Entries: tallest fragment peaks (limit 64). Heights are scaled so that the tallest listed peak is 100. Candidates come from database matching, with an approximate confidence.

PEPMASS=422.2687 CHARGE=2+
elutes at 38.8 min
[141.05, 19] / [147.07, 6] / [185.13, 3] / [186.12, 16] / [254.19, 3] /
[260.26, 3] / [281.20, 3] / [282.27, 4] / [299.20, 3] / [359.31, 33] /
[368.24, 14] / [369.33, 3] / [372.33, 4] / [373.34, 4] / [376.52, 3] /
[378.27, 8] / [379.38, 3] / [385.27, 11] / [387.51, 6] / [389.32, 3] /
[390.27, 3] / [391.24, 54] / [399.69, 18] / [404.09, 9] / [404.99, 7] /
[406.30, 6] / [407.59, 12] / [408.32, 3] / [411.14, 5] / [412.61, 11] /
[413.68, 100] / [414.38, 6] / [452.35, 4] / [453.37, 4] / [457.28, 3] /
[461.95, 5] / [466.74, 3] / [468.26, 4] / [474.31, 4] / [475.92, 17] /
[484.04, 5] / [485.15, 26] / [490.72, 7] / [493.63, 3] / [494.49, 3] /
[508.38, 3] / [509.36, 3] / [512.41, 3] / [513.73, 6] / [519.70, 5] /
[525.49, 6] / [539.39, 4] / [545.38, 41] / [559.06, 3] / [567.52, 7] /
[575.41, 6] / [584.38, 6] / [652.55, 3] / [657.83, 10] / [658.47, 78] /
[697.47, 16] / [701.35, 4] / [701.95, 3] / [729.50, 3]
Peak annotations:
* 147.07 = y1
* 260.26 = y2
* 359.31 = y3
* 474.31 = y4
* 545.38 = y5
* 658.47 = y6
* 186.12 = b1
* 299.20 = b2
* 584.38 = b5
* 697.47 = b6
* 281.20 = b2-H2O
* 282.27 = b2-NH3
* 468.26 = b4-NH3
* 413.68 = parent-H2O^2+
Candidate peptides:
1) [Carbamidomethyl]-KLADVIK | 0.80
2) K[Carbamidomethyl]LADVIK | 0.10
Taxon: Staphylococcus aureus | Neutral mass: 842.523 Da

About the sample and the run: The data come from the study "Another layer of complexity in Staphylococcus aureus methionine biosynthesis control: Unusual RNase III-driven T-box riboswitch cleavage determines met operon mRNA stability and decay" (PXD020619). The sample comes from Staphylococcus aureus subsp. aureus str. Newman. The proteins had been digested by trypsin. The spectra were recorded with CID fragmentation. Expect fragment mass errors of up to 0.5 m/z.